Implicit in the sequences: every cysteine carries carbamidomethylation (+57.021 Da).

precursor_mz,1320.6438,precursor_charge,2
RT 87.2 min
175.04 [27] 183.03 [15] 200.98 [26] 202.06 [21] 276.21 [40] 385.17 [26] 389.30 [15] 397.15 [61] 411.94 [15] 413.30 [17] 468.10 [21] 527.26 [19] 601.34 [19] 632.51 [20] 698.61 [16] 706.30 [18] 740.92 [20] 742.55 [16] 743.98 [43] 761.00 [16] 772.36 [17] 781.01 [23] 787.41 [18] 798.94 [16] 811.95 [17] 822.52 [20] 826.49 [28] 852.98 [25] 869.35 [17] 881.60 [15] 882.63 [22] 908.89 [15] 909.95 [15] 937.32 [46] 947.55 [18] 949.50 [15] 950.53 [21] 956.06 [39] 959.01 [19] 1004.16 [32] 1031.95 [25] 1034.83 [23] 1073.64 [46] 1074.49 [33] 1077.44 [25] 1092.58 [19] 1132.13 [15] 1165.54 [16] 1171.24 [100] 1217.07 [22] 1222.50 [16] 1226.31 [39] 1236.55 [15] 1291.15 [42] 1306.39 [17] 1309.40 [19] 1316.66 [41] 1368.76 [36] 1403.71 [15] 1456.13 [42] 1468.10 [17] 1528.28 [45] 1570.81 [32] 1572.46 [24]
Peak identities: y1 +R 175.04 | y2 +T 276.21 | y3 +I 389.30 | y6 +TTD 706.30 | y9 +ADG 949.50 | y13 1368.76 | y15 +DS 1570.81 | b8-H2O 826.49
Leading candidate: TAQPGELFLIDSGAQYADGTTDITR
Est. probability: 90%
Mods: none | Formula: C114H178N30O42 | Calculated monoisotopic mass: 2639.2715 Da | Mass error: +0.6 ppm | Explained intensity: 13% | Bond coverage: 7 of 24 | Source protein: Aminopeptidase (TK0001_0833, A0A2N9AJ98) | Position in protein: 401-425 | Measured neutral mass: 2639.273 Da

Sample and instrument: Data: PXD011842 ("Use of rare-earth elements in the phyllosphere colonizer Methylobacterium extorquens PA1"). The biological material was derived from Methylorubrum extorquens PA1. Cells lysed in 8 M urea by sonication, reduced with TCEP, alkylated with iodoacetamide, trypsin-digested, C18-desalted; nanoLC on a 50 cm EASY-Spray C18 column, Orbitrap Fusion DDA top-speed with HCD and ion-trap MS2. Recorded for this sample: strain: PA1; material: bacterial cells. Digested with trypsin. Fragmentation by HCD; spectra measured on Orbitrap Fusion. Fragment tolerance: 0.5 m/z.